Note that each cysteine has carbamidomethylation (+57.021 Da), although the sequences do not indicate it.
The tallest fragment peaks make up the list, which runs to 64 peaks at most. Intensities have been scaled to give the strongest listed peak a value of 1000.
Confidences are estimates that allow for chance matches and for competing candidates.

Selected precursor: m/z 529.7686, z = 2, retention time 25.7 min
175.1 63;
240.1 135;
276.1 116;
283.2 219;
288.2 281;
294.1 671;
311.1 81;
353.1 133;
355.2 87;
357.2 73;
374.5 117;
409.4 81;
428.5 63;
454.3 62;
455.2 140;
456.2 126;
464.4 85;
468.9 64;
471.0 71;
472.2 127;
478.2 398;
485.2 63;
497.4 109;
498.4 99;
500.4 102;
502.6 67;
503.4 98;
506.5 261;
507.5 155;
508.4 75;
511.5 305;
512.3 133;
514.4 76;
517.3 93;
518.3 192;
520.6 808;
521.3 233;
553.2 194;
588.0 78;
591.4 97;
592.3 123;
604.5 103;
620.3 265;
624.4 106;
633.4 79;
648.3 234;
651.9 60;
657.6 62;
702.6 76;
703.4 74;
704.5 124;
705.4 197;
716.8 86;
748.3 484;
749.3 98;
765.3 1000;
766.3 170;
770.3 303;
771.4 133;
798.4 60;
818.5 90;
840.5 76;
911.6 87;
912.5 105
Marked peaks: [(276.1, "y2-H2O"), (283.2, "a2"), (294.1, "y2"), (311.1, "b2"), (520.6, "parent-H2O++"), (553.2, "b4"), (620.3, "y5"), (748.3, "y6"), (749.3, "y6 isotope"), (765.3, "b6"), (766.3, "b6 isotope"), (911.6, "y7"), (912.5, "b7")]
Sequences that fit:
- FYKNPDFK (99%)
Modified residues: none | Calculated mass: 1057.5233 Da | Precursor error: -0.6 ppm | Protein: Lipoteichoic acid synthase (ltaS, Q99VQ4) | Residues: 620-627 | Measured neutral mass: 1057.523 Da | Order not fixed by the main ion series: P5-D6

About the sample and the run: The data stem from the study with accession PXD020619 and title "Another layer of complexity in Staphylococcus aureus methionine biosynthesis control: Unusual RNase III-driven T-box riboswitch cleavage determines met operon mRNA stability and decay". The biological material was derived from Staphylococcus aureus subsp. aureus str. Newman. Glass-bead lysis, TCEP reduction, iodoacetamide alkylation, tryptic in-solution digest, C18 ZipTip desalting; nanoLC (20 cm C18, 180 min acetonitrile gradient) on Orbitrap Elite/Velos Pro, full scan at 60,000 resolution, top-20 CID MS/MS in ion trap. The sample: strain: Newman; material: cells; medium: chemically defined medium without methionine; treatment: methionine addition after methionine deprivation; dose: 10 mM methionine; time: 240 min after methionine addition; method: Orbitrap Elite, label-free. The protease used was trypsin. Ion dissociation was performed by CID. The fragment scans are low resolution (about ±0.5 m/z).